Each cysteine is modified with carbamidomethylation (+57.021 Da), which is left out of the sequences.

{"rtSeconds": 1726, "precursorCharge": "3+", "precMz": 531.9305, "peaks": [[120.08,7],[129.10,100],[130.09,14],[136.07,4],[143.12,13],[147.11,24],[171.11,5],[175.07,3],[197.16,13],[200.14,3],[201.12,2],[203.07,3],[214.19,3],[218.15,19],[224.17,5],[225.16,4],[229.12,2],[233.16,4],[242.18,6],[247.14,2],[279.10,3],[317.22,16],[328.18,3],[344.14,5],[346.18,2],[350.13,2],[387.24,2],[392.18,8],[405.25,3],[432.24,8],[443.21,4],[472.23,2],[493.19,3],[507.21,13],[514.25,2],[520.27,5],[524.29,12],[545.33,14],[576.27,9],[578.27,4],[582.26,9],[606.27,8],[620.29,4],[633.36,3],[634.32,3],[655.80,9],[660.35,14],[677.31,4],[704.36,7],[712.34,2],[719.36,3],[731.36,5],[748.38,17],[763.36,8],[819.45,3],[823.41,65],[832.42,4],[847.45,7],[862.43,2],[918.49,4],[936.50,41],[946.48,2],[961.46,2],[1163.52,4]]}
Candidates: {"GLIFSDEQKTENGR": "90%"}
Mods: none; Calculated mass: 1592.7794 Da; Explained intensity: 13%; Cleavages seen: 8 of 13
Fragment annotation: 120.08: imm. F, 143.12: a2, 171.11: b2, 346.18: y3, 472.23: y8-H2O++, 576.27: y5, 582.26: y10++, 655.80: y11++, 704.36: y6, 712.34: y12++, 832.42: y7, 961.46: y8, 1163.52: y10
Another precursor seems to contribute: KLYDIDVAK/2 at m/z 532.80, with 147.11: y1, 218.15: y2, 242.18: b2, 317.22: y3, 405.25: b3, 432.24: y4, 520.27: b4, 545.33: y5, 633.36: b5, 660.35: y6, 748.38: b6, 823.41: y7, 847.45: b7, 918.49: b8, 936.50: y8

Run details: Proteins were cut into peptides with trypsin. Which instrument and fragmentation? Orbitrap Exploris 480 and HCD.